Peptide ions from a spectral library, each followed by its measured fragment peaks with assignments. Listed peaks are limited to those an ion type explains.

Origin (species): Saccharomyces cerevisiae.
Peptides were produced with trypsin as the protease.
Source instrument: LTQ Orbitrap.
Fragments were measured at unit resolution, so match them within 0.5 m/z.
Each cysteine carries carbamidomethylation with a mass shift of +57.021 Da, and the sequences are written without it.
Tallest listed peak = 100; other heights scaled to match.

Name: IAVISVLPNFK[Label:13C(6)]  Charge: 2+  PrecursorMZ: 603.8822
624.54,100% y5
810.50,92% y7
583.40,56% b6
923.55,49% y8
723.46,33% y6
565.39,25% b6-H2O
1022.60,18% y9
511.71,14% y9^2
Confidence: 98%